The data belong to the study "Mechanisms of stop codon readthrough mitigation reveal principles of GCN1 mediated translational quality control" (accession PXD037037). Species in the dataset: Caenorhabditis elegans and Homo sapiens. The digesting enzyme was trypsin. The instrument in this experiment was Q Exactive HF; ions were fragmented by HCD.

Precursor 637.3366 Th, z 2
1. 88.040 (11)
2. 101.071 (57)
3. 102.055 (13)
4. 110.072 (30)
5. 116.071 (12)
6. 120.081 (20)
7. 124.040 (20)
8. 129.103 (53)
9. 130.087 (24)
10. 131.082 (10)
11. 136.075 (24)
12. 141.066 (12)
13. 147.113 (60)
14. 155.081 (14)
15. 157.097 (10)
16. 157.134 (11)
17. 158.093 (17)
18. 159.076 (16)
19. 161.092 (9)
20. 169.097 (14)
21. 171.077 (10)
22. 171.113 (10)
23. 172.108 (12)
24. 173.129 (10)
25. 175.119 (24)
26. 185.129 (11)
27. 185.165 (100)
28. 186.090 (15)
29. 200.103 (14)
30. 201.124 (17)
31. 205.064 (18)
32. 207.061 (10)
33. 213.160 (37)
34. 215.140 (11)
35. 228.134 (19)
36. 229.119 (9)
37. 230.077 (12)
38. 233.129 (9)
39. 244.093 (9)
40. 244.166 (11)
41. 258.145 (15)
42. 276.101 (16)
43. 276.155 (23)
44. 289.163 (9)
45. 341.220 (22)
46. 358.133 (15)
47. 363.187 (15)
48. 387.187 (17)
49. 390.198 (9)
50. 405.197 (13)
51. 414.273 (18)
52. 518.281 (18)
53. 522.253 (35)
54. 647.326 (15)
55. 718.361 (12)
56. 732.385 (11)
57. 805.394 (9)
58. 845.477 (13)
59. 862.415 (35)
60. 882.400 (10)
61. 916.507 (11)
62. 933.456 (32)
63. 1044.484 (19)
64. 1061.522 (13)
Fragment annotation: 147.113 (y1 +K), 276.155 (y2 +E), 405.197 (y3 +E), 518.281 (y4 +L), 647.326 (y5 +E), 718.361 (y6 +A), 805.394 (y7 +S), 862.415 (y8 +G), 933.456 (y9 +A), 1061.522 (y10 +Q), 213.160 (b2 +IV), 341.220 (b3 +Q), 129.103 (y1-H2O), 130.087 (y1-NH3), 258.145 (y2-H2O), 387.187 (y3-H2O), 1044.484 (y10-NH3), 522.253 (y10-H2O^2+), 185.165 (a2), 131.082 (int. SA-CO), 141.066 (int. SA-H2O), 159.076 (int. SA), 172.108 (int. QA-CO), 200.103 (int. QA), 228.134 (int. VQ), 101.071 (Imm-Q), 102.055 (Imm-E)
Putative IDs:
* IVQAGSAELEEK (99%)
Chemical formula: C54H92N14O21; Calculated monoisotopic mass: 1272.6561 Da; Neutral mass: 1272.659 Da; Stretches of unproven order: I1-V2